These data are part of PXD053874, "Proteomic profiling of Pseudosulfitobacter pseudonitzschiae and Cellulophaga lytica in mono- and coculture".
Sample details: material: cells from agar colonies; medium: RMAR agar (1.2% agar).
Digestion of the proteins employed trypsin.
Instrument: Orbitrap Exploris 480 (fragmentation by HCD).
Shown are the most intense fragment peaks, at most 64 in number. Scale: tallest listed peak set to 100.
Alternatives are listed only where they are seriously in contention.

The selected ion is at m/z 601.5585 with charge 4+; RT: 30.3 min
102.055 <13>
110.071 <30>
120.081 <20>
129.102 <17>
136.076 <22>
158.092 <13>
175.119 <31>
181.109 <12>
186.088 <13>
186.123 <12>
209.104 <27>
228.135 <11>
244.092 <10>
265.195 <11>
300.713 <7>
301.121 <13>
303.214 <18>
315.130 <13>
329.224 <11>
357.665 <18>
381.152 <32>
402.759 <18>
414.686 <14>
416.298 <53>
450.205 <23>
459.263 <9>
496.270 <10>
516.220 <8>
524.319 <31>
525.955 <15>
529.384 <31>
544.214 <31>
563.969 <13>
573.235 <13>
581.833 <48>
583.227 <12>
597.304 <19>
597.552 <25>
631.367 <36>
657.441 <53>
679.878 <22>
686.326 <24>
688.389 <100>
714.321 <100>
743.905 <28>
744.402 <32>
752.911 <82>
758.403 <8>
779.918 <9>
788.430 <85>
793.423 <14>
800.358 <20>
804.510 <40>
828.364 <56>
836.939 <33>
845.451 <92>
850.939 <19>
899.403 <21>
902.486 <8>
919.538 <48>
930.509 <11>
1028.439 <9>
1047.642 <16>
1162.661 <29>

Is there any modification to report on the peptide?
No reportable modification.

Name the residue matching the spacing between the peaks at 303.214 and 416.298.
A difference of 113.084 is observed; it matches leucine or isoleucine (L/I), residue mass 113.084.

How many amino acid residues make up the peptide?
22 amino acid residues.

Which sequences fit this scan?
  HAGDYGLNAENVDKDFGAIIKR [99%]

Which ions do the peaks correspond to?
- imm E, 102.055
- imm H, 110.071
- imm F, 120.081
- imm Y, 136.076
- y1-NH3, 158.092
- y1, 175.119
- a2, 181.109
- int(NA), 186.088
- b2, 209.104
- int(LN), 228.135
- int(EN), 244.092
- y4^2, 265.195
- y5^2, 300.713
- b6^2, 301.121
- y2, 303.214
- int(NAE), 315.130
- y6^2, 329.224
- b7^2, 357.665
- b4, 381.152
- y7^2, 402.759
- b8^2, 414.686
- y3, 416.298
- b9^2, 450.205
- y12^3, 459.263
- a5, 516.220
- y9^2, 524.319
- y14^3, 525.955
- y4, 529.384
- b5, 544.214
- y15^3, 563.969
- y10^2, 581.833
- b6-H2O, 583.227
- parent-NH3^4, 597.304
- parent-NH3^4+i, 597.552
- y11^2, 631.367
- y6, 657.441
- y12-NH3^2, 679.878
- a7, 686.326
- y12^2, 688.389
- b7, 714.321
- y13-H2O^2, 743.905
- y13-NH3^2, 744.402
- y13^2, 752.911
- y14-NH3^2, 779.918
- y14^2, 788.430
- b15^2, 800.358
- y7, 804.510
- b8, 828.364
- y15-NH3^2, 836.939
- y15^2, 845.451
- b9, 899.403
- y8, 919.538
- y17^2, 930.509
- b10, 1028.439
- y9, 1047.642
- y10, 1162.661